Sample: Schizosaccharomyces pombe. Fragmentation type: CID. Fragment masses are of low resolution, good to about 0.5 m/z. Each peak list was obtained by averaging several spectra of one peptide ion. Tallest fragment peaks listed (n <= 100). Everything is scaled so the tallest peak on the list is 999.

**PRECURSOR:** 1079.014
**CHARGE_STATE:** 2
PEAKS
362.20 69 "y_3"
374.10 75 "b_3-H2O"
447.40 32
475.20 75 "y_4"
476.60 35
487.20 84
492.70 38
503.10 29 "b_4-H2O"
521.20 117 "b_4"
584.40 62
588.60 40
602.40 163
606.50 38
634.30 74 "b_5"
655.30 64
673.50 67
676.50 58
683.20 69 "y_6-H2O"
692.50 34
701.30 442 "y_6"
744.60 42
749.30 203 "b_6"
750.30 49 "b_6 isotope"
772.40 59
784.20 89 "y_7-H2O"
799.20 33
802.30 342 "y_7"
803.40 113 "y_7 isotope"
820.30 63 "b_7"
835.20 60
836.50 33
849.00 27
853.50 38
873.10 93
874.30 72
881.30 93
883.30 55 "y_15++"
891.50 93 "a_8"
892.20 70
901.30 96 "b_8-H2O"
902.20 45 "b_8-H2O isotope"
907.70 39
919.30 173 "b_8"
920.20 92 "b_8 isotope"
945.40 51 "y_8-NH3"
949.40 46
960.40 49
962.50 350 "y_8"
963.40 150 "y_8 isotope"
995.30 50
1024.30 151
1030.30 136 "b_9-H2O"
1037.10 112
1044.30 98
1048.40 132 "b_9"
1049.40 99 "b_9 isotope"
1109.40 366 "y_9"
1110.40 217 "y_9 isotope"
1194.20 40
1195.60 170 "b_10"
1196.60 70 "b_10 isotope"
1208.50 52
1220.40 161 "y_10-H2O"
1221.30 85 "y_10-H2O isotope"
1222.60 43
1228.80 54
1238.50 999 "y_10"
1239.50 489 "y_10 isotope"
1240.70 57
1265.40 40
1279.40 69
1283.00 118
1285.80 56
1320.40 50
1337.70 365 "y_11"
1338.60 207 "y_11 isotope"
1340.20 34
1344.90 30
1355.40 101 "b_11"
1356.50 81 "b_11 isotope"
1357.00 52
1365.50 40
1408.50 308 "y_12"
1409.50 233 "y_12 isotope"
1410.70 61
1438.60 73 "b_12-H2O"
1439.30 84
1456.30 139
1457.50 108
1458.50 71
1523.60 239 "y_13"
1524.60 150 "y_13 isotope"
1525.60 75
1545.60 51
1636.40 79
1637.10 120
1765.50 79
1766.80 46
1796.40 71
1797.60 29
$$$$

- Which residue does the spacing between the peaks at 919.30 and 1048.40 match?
  The spacing of 129.10 matches glutamate (E), whose residue mass is 129.04.

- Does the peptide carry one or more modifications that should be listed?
  Yes. To be listed: carbamidomethylation on C11.

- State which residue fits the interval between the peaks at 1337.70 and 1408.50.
  For a gap of 70.80, the match is alanine (A), with residue mass 71.04.

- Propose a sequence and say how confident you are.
  FPFELDAVEFC[Carbamidomethyl]TPELSQK
ID confidence: firm

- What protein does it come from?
  Ubiquitin carboxyl-terminal hydrolase 6 (ubp6, Q92353), residues 313 to 330.